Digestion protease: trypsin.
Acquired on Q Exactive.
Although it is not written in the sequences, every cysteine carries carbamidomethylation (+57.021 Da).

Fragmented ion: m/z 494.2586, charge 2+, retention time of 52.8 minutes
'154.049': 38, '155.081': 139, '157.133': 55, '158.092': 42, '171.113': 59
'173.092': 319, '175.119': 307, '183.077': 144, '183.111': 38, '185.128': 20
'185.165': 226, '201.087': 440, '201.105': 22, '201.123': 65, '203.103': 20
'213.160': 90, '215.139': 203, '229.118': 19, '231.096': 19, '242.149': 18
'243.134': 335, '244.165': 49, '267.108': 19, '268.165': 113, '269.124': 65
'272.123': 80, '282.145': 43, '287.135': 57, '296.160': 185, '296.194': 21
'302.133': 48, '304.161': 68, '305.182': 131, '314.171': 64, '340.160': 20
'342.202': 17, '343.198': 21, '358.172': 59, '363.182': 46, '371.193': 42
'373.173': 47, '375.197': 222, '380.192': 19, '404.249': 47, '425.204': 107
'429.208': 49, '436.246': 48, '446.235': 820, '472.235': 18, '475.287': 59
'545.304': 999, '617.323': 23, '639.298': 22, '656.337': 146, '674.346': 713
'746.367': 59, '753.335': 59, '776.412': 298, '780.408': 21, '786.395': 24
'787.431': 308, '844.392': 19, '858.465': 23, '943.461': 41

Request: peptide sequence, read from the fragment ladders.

Taking the precursor at m/z 494.2586 with its charge of 2+, we get a neutral mass of 986.503 Da.

Reading the y ions from the C-terminus, with water plus a proton (19.018) as the start:
y1 175.119: +156.101 = R
y2 304.161: +129.042 = E
y3 375.197: +71.036 = A
y4 446.235: +71.038 = A
y5 545.304: +99.069 = V
y6 674.346: +129.042 = E
y7 787.431: +113.085 = L/I
y8 858.465: +71.034 = A
Step from the last y ion to MH+: 129.04 = E

Starting from a proton (1.007), the b series reads from the N-terminus:
b2 201.087: +200.080 = perhaps A + E (order unknown)
b3 314.171: +113.084 = L/I

The peptide that matches is EALEVAAER, with a calculated mass of 986.503 Da. The masses do not tell L from I, so that choice is not read from the ladders.

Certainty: 99%
Matched peaks: AL-CO internal = 157.133, y(1)-NH3 = 158.092, VA internal = 171.113, a(2) = 173.092, y(1) = 175.119, b(2)-H2O = 183.077, AL internal = 185.128, b(2) = 201.087, EV-CO internal = 201.123, LE-CO internal = 215.139, EV internal = 229.118, VAA internal = 242.149, LE internal = 243.134, AAE internal = 272.123, y(2)-NH3 = 287.135, b(3)-H2O = 296.160, y(2) = 304.161, b(3) = 314.171, LEV internal = 342.202, y(3)-NH3 = 358.172, EVAA internal = 371.193, y(3) = 375.197, b(4)-H2O = 425.204, y(4)-NH3 = 429.208, y(4) = 446.235, y(5) = 545.304, y(6)-H2O = 656.337, y(6) = 674.346, y(7) = 787.431, y(8) = 858.465
Another precursor seems to contribute: VLTEAAVTGK, 2+, precursor 494.79. Ions: b(2) = 213.160, y(3) = 305.182, y(4) = 404.249, y(5) = 475.287, y(8) = 776.412